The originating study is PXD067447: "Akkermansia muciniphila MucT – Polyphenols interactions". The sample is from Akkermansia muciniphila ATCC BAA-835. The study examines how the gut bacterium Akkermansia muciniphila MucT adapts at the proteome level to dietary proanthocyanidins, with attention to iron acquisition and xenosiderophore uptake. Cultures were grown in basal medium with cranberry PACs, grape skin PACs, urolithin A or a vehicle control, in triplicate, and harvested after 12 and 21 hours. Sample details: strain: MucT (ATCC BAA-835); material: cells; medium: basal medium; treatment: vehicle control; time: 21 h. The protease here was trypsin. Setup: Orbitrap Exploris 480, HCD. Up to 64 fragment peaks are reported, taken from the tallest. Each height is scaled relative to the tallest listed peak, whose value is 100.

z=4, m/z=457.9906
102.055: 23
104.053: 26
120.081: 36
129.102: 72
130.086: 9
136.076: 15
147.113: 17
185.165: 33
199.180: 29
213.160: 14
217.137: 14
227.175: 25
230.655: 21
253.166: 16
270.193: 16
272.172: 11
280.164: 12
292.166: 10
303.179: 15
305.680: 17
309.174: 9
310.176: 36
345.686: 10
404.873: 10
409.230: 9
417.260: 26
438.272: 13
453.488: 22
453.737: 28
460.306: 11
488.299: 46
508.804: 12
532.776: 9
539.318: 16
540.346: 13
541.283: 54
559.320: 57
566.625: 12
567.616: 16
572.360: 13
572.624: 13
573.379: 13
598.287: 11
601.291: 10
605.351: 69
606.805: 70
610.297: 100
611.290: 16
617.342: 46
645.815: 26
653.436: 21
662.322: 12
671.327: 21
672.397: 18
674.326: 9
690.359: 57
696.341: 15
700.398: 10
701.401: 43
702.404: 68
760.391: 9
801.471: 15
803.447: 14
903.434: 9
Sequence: IRFAEMAREDATKYK
P(correct): 0.99
Modifications: none; Chemical formula: C80H129N23O24S; Calculated monoisotopic mass: 1827.9302 Da; Cleavages seen: 11 of 14; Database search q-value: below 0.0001; Protein: Carboxyl-terminal protease (Amuc_1631, B2UM07); Protein positions: 665-679; Organism: Akkermansia muciniphila; Neutral mass: 1827.933 Da; Order not shown by the fragments: A7-D10
Peak assignments: 102.055: immonium E, 104.053: immonium M, 120.081: immonium F, 129.102: y1-H2O, 130.086: y1-NH3, 136.076: immonium Y, 147.113: y1, 253.166: b2-NH3, 270.193: b2, 292.166: y2-H2O, 305.680: y5(2+), 309.174: b5(2+), 310.176: y2, 404.873: y10(3+), 417.260: b3, 438.272: y3, 453.488: precursor-H2O(4+), 453.737: precursor-NH3(4+), 460.306: a4, 488.299: b4, 532.776: y9-NH3(2+), 539.318: y4, 541.283: y9(2+), 572.624: y14(3+), 598.287: y10-NH3(2+), 601.291: b10-H2O(2+), 606.805: y10(2+), 610.297: b10(2+), 617.342: b5, 645.815: b11(2+), 662.322: y11-H2O(2+), 671.327: y11(2+), 696.341: b12(2+), 760.391: b13(2+)
Another precursor seems to contribute: VAKLQILPVHPR [z=3] - 272.172: y2, 409.230: y3, 540.346: b5, 605.351: y5, 653.436: b6